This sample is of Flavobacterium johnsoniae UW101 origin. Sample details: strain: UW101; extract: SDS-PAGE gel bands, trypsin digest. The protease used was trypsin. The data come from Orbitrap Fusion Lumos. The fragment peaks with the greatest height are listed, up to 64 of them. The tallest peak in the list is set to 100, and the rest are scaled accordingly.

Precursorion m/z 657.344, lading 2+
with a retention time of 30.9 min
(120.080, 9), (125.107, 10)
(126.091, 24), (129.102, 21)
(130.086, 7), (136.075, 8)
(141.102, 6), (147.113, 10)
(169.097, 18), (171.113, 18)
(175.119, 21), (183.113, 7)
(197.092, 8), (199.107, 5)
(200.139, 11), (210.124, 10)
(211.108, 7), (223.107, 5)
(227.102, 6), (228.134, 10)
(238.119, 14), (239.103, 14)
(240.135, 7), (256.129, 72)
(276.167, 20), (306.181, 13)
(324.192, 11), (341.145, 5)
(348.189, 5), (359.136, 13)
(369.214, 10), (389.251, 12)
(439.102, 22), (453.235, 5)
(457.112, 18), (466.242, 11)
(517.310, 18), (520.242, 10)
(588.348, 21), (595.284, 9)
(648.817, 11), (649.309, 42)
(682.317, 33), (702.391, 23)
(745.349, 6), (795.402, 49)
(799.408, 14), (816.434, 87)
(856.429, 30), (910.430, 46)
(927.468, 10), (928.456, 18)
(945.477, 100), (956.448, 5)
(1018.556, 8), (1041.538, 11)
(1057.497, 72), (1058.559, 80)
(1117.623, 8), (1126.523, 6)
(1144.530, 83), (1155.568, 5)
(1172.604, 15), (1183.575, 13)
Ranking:
1. [Acetyl]-VNLENNAQITR, 0.70
Peak identities: {"y1": 175.12, "a2": 228.13, "b2-H2O": 238.12, "b2-NH3": 239.10, "b2": 256.13, "y2": 276.17, "b3": 369.21, "y3": 389.25, "y4": 517.31, "y5": 588.35, "y6": 702.39, "y7-NH3": 799.41, "y7": 816.43, "y8-H2O": 927.47, "y8-NH3": 928.46, "y8": 945.48, "y9-NH3": 1041.54, "y9": 1058.56, "y10-NH3": 1155.57, "y10": 1172.60}